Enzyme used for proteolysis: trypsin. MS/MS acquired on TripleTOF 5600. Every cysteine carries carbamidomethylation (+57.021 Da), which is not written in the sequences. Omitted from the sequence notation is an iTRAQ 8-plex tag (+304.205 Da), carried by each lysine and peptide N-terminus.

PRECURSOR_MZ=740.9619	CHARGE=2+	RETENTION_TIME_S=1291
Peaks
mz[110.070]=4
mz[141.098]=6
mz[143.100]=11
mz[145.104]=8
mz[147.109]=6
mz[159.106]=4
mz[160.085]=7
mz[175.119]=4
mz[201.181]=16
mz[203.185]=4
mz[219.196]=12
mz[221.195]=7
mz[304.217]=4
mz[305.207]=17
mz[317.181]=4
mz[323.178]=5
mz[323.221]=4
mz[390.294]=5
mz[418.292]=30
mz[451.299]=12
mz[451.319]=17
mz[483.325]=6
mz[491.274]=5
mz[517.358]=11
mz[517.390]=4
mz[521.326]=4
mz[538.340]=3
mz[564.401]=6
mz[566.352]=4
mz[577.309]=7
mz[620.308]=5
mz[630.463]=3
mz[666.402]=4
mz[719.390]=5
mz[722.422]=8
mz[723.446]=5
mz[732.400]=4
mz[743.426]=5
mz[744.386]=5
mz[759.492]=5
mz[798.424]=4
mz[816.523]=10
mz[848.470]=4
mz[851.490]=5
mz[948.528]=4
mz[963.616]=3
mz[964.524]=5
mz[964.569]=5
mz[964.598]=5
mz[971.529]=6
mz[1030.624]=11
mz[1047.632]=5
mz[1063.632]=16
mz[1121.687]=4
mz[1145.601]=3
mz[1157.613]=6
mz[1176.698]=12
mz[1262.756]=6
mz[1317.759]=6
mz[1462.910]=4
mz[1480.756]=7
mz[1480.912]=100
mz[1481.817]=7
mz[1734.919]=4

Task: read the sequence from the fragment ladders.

The neutral mass is 1479.909 Da for the 2+ precursor at m/z 740.9619.

y series from the C-terminal end, starting value H2O + H+ (19.018):
y1 451.319: +432.301 = K(+304.21)
y2 566.352: +115.033 = D
y? 851.490: +285.138 = possibly E + R, or V + W (order not shown)
y? 964.569: +113.079 = L/I
y? 1063.632: +99.063 = V
The gap from the last y ion to the whole peptide (MH+) is 417.28, which corresponds to L/I with the terminal +304.21

b ions in order from the N-terminus, measured from a proton (1.007):
b1 418.292: +417.285 = L/I with the terminal +304.21
b2 517.358: +99.066 = V
b4 759.492: +242.134 = possibly E + L/I (order not shown)
b5 816.523: +57.031 = G
b7 1030.624: +214.101 = possibly D + V (order not shown)
MH+ minus water minus the last b ion: 432.28 = K(+304.21)

Given the precursor mass, the b ion at 759.492 and the y ion at 851.490 break bonds that are 129.06 apart: E
Given the precursor mass, the b ion at 816.523 and the y ion at 566.352 break bonds that are 99.05 apart: V

The assignment is IVLEGVDK, and calculation gives its mass as 1479.912 Da. Caveat: nothing in these steps tells L from I.

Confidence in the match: 99%
Marked peaks: 451.319 (y1), 566.352 (y2), 722.422 (y4), 851.490 (y5), 964.569 (y6), 1063.632 (y7), 418.292 (b1), 517.358 (b2), 759.492 (b4), 816.523 (b5), 1030.624 (b7), 390.294 (a1)